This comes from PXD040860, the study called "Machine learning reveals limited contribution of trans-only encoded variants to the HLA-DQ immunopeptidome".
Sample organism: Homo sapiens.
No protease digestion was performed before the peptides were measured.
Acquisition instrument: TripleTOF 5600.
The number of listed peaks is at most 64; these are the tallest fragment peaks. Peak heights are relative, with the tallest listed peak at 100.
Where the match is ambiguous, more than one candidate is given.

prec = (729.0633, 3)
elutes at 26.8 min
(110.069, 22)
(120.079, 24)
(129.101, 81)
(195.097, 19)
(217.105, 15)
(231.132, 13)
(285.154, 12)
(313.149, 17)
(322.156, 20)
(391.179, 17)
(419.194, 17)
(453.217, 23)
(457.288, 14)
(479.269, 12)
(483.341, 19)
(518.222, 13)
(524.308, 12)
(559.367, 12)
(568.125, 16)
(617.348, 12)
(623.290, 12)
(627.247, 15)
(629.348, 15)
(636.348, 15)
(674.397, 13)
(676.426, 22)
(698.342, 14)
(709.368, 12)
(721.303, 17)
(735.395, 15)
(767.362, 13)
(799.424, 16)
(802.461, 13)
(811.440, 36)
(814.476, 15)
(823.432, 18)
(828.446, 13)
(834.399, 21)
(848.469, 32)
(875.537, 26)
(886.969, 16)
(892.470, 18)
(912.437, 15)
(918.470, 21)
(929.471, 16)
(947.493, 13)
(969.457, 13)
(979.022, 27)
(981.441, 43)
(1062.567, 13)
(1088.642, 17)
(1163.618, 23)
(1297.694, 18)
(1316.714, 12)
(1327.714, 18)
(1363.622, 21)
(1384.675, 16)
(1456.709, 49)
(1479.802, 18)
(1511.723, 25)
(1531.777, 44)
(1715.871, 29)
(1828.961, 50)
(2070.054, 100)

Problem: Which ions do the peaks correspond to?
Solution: 674.397 = y6, 947.493 = y9 +SAD, 1062.567 = y10 +D, 322.156 = b3 +SPH, 735.395 = b7, 848.469 = b8 +L, 1511.723 = b14, 1715.871 = b16 +GF, 1828.961 = b17 +L, 979.022 = b18++ +K, 2070.054 = b19 +I, 110.069 = imm. H, 120.079 = imm. F

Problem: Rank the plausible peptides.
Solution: SPHGKDLLFKDSADGFLKIP
Assignment confidence: almost certain
Also possible: none in contention

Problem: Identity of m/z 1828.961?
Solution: m/z 1828.961 represents b17, namely the first 17 residues (SPHGKDLLFKDSADGFL), charge 1+.

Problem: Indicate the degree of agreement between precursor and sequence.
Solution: The mass error is +4.6 ppm, as the calculated m/z is 729.0599.

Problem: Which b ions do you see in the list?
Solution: b3, b7, b8, b14, b16, b17, b18 and b19.